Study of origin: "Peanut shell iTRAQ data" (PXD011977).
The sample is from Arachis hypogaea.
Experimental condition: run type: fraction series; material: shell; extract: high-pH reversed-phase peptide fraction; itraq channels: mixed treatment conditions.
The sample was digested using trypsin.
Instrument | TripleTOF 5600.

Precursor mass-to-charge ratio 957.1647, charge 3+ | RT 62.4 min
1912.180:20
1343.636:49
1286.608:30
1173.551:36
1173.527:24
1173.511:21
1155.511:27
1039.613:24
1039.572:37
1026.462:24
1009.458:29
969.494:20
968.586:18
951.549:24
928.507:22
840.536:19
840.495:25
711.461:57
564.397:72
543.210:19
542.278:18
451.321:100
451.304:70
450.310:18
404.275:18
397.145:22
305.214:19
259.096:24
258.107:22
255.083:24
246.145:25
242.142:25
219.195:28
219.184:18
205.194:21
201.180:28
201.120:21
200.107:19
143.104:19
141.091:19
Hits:
- LQQGGGGGEQGGFLGMVGSLAQEFLK[+304.2054] (prob. 0.90)
Formula: C119[13C]7H201N34[15N]O39S
Calculated monoisotopic mass: 2868.4747 Da
Mass error: -0.8 ppm
Share of listed intensity explained: 40%
Source protein: Peptidase C14 caspase domain-containing protein (Ahy_B01g056446, A0A445AYU9)
Location: 278-303
Taxon: Arachis hypogaea
Precursor neutral mass: 2868.472 Da
Peak assignments: 305.21 whole tag, 451.32 y(1), 564.40 y(2), 711.46 y(3), 951.55 y(5)-NH3, 968.59 y(5), 1026.46 b(12), 1039.61 y(6), 1155.51 b(13)-H2O, 1173.53 b(13), 1286.61 b(14), 1343.64 b(15)